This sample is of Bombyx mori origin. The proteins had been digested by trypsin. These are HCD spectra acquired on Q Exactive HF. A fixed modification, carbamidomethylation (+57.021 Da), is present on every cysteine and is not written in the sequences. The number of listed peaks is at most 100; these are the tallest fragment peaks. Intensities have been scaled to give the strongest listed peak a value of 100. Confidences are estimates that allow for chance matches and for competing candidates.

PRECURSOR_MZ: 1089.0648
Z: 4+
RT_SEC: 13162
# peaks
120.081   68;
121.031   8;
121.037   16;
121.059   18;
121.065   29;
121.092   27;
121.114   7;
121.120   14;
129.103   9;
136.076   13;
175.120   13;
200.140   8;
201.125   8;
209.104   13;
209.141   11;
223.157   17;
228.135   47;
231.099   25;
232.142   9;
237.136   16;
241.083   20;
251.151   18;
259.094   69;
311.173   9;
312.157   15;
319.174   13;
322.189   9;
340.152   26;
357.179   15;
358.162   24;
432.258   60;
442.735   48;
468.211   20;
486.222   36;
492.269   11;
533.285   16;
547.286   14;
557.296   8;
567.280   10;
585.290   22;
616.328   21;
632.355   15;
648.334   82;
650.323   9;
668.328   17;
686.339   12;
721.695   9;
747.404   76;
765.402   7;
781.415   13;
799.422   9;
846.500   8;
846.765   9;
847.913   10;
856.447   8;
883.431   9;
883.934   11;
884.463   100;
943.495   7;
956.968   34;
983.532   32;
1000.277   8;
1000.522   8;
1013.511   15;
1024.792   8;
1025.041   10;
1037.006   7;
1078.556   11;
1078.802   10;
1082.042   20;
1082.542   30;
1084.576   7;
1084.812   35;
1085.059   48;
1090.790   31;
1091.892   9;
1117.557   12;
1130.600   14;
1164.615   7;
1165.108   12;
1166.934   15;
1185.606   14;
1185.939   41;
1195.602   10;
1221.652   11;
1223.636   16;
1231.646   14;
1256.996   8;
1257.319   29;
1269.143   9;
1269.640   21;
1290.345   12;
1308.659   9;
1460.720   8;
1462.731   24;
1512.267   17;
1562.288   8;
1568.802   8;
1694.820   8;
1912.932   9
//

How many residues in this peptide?
Residue count: 40.

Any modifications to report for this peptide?
No reportable modification.

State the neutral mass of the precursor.
4352.230 Da, which is the difference m/z − 1.00728 multiplied by 4.

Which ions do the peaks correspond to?
120.08,imm F
175.12,y(1)
200.14,internal VQ-CO
201.13,internal VT
209.10,internal AH
209.14,internal VH-CO
223.16,internal HL-CO
228.14,internal VQ
231.10,a(2)
232.14,y(2)
237.14,internal VH
241.08,b(2)-H2O
251.15,internal HL
259.09,b(2)
319.17,y(3)
322.19,internal AHI
340.15,b(3)-H2O
357.18,internal EVQ
358.16,b(3)
432.26,y(4)
442.74,y(8) 2+
468.21,b(4)-H2O
486.22,b(4)
492.27,y(9) 2+
547.29,y(5)
557.30,y(10)-NH3 2+
567.28,b(5)-H2O
585.29,b(5)
616.33,y(11) 2+
632.36,internal PQHLVG
648.33,y(6)
668.33,b(6)-H2O
686.34,b(6)
721.70,y(19) 3+
747.40,y(7)
781.42,b(7)-H2O
799.42,b(7)
847.91,y(15) 2+
856.45,b(8)
883.43,y(16) 2+
883.93,y(16) 2+ isotope
884.46,y(8)
956.97,y(17) 2+
983.53,y(9)
1013.51,y(18) 2+
1082.04,y(19) 2+
1082.54,y(19) 2+ isotope
1084.81,parent-NH3 4+
1085.06,parent-NH3 4+ isotope
1117.56,y(20) 2+
1130.60,y(10)
1164.62,b(22) 2+
1165.11,b(22) 2+ isotope
1185.61,y(33) 3+
1185.94,y(33) 3+ isotope
1195.60,y(22) 2+
1231.65,y(11)
1269.14,y(23) 2+
1269.64,b(35) 3+
1460.72,y(13)
1694.82,y(15)
1912.93,y(17)

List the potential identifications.
EEVQVTLGPQHLVGETVFGVAHIFASFNDTFVHVTDLSGR (prob. 0.99)

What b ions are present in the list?
b2, b3, b4, b5, b6, b7, b8, b22 and b35.

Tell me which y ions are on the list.
y1, y2, y3, y4, y5, y6, y7, y8, y9, y10, y11, y13, y15, y16, y17, y18, y19, y20, y22, y23 and y33.

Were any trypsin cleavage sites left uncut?
None.